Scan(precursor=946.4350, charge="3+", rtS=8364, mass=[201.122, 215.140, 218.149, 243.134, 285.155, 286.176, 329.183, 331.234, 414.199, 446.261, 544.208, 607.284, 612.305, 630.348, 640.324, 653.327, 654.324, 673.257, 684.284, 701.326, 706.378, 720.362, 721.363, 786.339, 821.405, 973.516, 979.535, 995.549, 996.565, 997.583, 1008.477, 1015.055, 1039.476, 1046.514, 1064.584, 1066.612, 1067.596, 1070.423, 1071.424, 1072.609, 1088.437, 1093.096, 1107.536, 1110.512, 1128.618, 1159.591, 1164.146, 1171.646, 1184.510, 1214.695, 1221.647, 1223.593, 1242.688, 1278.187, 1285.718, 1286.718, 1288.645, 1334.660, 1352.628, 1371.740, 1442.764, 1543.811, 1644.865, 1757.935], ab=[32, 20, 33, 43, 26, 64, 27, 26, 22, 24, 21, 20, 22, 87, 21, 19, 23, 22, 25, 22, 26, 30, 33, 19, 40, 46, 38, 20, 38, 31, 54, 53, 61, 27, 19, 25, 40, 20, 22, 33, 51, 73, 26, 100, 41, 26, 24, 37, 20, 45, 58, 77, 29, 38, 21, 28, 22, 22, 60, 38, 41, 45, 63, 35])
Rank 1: SLQENEEEEIGNLELAW[+31.9898]DM[+15.9949]LDLAK
Confidence: 90%
Modifications: dioxidation on W17 and oxidation on M19
Formula: C120H189N29O48S
Calculated mass: 2836.2961 Da
Precursor error: -4.5 ppm
Bonds covered: 12 of 23
From protein: Nuclear autoantigenic sperm protein (Nasp, A0A8C2QDE0)
Taxon: Cricetulus griseus
Precursor neutral mass: 2836.283 Da
Residues the ladder does not order: S1-L2, E4-E9, I10-L13, M19-L20, A23-K24
Labelled peaks: 218.149 -> y2; 331.234 -> y3; 446.261 -> y4; 706.378 -> y6; 821.405 -> y7; 1039.476 -> y8; 1110.512 -> y9; 1223.593 -> y10; 612.305 -> y10++; 1352.628 -> y11; 201.122 -> b2; 329.183 -> b3; 1088.437 -> b9; 1046.514 -> y9-CH4SO; 1159.591 -> y10-CH4SO; 1288.645 -> y11-CH4SO; 684.284 -> b6-NH3; 1070.423 -> b9-H2O; 285.155 -> IGN internal; 414.199 -> EIGN internal; 1071.424 -> b9-H2O isotope

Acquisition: Species sampled: Cricetulus griseus. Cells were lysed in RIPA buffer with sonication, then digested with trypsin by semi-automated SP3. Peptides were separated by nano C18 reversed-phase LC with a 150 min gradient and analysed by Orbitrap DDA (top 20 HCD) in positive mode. Sample details: strain: CHO-K1 (monoclonal antibody producing); material: cells; medium: SFM-II; treatment: 37 °C (no shift). The proteins underwent trypsin digestion. The fragmentation method was HCD, and the measurements were made on Orbitrap Eclipse.